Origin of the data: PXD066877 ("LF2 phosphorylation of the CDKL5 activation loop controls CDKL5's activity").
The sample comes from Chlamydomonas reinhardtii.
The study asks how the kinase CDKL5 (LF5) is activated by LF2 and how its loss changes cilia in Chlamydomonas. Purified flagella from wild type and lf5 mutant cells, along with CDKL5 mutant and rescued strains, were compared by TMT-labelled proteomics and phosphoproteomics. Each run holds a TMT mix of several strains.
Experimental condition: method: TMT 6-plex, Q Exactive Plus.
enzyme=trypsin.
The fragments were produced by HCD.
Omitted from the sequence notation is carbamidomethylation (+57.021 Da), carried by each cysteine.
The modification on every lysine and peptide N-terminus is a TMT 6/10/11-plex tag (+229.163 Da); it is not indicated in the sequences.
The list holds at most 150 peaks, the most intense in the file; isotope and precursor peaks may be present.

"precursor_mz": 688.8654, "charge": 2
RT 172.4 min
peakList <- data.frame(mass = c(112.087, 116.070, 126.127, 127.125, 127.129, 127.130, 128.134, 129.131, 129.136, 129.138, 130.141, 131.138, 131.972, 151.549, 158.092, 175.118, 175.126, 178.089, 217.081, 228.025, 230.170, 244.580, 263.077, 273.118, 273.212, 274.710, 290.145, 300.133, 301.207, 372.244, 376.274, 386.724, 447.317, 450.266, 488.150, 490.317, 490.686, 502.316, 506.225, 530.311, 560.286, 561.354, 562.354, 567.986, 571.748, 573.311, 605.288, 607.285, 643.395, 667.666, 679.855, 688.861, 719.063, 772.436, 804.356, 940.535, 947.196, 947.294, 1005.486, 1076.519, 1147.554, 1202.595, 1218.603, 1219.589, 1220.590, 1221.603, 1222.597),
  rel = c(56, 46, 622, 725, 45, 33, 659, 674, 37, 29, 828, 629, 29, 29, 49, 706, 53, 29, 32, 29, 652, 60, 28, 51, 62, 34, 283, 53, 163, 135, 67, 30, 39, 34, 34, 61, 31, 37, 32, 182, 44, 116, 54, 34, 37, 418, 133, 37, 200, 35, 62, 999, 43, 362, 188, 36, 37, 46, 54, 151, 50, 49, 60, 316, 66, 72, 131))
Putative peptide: AAGTIQ[+0.9840]VSEDR, 0.99
Mods: deamidation on Q6; Elemental formula: C54[13C]4H98N15[15N]O22; Mass error: +1.2 ppm; Matched intensity: 77%; Protein match: Dynein regulatory complex protein 10 (DRC10, A8J0N6); Order not fixed by the main ion series: G3-T4, V7-E9
Annotation: p^2+ 688.861; reporter 130.141; reporter 127.125; y1 175.118; reporter 129.131; reporter 128.134; whole tag 230.170; reporter 131.138; reporter 126.127; b6 772.436; y2 290.145; b5 643.395; b4 530.311; b1 301.207; y10 1076.519; b2 372.244; y5 605.288; p-H2O^2+ 679.855; a1 273.212; Imm-R-NH3 112.087; y9 1005.486; y2-NH3 273.118; y1-NH3 158.092; reporter 127.129; reporter 129.136; a4 502.316; b8-H2O 940.535; reporter 127.130; internal SE 217.081; reporter 129.138